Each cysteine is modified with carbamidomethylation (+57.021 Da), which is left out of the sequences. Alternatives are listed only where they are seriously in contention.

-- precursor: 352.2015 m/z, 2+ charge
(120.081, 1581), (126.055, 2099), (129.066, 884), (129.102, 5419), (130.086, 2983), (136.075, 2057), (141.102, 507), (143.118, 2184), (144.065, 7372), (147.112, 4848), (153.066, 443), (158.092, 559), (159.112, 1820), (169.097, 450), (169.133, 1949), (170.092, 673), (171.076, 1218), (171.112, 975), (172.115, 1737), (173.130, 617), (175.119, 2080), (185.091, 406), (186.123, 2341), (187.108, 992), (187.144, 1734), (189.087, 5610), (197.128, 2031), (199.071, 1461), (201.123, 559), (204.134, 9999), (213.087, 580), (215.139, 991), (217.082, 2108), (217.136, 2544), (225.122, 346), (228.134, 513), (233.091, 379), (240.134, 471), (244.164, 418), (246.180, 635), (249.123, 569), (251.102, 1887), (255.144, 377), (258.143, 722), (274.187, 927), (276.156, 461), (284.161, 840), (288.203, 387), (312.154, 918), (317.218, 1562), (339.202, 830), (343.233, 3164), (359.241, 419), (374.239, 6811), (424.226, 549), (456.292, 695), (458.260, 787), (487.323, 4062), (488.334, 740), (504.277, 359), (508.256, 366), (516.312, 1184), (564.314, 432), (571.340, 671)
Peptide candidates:
- DTLGIGK - likely, 80%
- DTLGLGK - long shot, 15%
These differ only by I and L, which have the same mass.
Measured neutral mass: 702.388 Da
Peak identities (best match):
204.134: y2
374.239: y4
189.087: a2
129.102: y1-H2O
147.112: y1
487.323: y5
130.086: y1-NH3
186.123: y2-H2O
217.082: b2
317.218: y3
199.071: b2-H2O
187.108: y2-NH3
312.154: b3-H2O
571.340: y6-NH3
228.134: int GIG
244.164: y5(2+)

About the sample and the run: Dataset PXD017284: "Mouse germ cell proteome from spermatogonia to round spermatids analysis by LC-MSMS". Material from Mus musculus was analysed. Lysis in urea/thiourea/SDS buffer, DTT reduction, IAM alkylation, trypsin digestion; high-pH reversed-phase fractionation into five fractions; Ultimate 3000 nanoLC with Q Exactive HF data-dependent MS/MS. The sample: material: male germ cells; time: round spermatids; fraction: fraction 1. Proteolysis: trypsin. Peptides were fragmented with HCD and the spectra were recorded on Q Exactive HF.